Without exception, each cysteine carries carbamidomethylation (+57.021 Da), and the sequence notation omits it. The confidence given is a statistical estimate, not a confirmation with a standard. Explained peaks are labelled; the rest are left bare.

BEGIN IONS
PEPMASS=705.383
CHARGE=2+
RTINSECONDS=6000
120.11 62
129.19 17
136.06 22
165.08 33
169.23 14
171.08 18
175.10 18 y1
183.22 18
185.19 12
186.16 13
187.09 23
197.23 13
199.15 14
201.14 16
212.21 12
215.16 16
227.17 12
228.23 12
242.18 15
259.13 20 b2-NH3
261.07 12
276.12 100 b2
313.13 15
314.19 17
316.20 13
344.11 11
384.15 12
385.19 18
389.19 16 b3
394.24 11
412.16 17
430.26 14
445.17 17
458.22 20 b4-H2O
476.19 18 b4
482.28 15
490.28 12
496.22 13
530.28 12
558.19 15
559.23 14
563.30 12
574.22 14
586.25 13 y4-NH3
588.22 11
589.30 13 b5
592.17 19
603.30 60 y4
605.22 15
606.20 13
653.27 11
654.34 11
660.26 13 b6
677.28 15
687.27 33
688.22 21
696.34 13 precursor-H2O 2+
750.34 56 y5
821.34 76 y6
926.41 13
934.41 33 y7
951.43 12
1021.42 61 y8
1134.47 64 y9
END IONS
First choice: FQLSLAFPLW(+31.99)R, fair, 65%
Measured neutral mass: 1408.751 Da

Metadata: Sample: Salmonella phage SPN3US. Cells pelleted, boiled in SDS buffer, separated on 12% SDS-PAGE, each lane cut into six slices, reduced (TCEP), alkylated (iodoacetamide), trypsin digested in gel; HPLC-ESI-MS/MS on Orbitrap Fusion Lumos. The sample: material: cells; medium: M9CA medium with glucose. Digested with trypsin. Tandem mass spectra were obtained on Orbitrap Fusion Lumos. Fragment m/z values are accurate only to about 0.5.